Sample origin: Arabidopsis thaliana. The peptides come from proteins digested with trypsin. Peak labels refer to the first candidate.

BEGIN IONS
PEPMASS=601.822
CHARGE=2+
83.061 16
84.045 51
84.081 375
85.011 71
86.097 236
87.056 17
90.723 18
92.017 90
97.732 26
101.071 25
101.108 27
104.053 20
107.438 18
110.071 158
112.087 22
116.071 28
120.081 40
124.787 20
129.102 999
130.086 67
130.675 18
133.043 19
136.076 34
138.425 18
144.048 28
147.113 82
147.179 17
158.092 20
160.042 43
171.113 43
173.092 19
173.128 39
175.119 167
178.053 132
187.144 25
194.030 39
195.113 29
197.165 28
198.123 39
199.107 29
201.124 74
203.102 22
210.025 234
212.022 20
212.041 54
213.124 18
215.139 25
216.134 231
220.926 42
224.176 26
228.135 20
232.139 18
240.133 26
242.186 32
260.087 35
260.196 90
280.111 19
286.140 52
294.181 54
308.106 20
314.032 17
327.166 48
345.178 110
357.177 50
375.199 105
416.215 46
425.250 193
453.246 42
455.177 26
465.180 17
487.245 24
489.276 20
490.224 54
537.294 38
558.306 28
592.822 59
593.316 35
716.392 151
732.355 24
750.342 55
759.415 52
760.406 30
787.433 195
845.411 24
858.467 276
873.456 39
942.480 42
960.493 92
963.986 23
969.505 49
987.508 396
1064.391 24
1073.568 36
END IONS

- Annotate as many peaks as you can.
  175.119 [y1 +R], 375.199 [y3 +AE], 490.224 [y4 +D], 716.392 [y6 +LL], 787.433 [y7 +A], 858.467 [y8 +A], 987.508 [y9 +E], 558.306 [y10^2 +K], 216.134 [b2 +SK], 345.178 [b3 +E], 416.215 [b4 +A], 487.245 [b5 +A], 158.092 [y1-NH3], 969.505 [y9-H2O], 198.123 [b2-H2O], 199.107 [b2-NH3], 327.166 [b3-H2O], 592.822 [prec-H2O^2], 593.316 [prec-NH3^2], 84.045 [imm E-H2O], 84.081 [imm K-NH3], 86.097 [imm L/I], 101.108 [imm K], 112.087 [imm R-NH3]

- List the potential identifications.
  SKEAALLDAER, probability 0.99

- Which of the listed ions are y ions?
  y1, y3, y4, y6, y7, y8, y9 and y10.